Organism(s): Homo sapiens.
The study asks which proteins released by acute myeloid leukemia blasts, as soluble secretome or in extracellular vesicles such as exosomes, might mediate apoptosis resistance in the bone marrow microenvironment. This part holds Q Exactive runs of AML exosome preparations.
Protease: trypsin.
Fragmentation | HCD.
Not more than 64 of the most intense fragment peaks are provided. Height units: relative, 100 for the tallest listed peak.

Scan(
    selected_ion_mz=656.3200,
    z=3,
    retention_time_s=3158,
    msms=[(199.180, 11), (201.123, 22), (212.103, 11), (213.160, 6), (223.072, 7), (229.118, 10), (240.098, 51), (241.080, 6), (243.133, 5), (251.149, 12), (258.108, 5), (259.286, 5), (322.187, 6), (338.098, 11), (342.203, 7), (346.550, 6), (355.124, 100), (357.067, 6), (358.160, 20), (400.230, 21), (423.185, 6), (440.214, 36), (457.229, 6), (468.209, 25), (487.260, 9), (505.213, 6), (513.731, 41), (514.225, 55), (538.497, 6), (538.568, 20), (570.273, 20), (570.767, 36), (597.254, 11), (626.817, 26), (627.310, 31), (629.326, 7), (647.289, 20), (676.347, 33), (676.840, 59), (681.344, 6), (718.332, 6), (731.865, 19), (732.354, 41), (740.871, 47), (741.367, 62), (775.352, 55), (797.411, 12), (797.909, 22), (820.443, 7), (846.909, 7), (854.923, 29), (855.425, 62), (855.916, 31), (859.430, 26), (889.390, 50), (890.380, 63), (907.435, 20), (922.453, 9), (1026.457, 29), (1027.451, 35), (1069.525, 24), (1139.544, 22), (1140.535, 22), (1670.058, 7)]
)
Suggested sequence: EQDLEVILHNGAC(cam)SPGAR as its M+1 isotope
Assignment confidence: 75%
Runners-up: EQDLEVILHN(deam)GAC(cam)SPGAR (confidence 15%)
Observed mass: 1965.938 Da (M+1 peak)
Annotation under the best match:
m/z 400.230: y4
m/z 487.260: y5
m/z 647.289: y6
m/z 718.332: y7
m/z 775.352: y8
m/z 889.390: y9
m/z 1026.457: y10
m/z 513.731: y10++
m/z 1139.544: y11
m/z 570.273: y11++
m/z 626.817: y12++
m/z 676.347: y13++
m/z 740.871: y14++
m/z 797.411: y15++
m/z 854.923: y16++
m/z 258.108: b2
m/z 505.213: y10-NH3++
m/z 731.865: y14-H2O++
m/z 732.354: y14-NH3++
m/z 240.098: b2-H2O
m/z 241.080: b2-NH3
m/z 355.124: b3-H2O
m/z 468.209: b4-H2O
m/z 597.254: b5-H2O
m/z 201.123: internal DL-CO
m/z 213.160: internal VI
m/z 229.118: internal DL
m/z 243.133: internal LE
m/z 251.149: internal LH
m/z 342.203: internal LEV
m/z 358.160: internal DLE
m/z 457.229: internal DLEV
m/z 741.367: y14++ isotope
m/z 797.909: y15++ isotope
m/z 855.425: y16++ isotope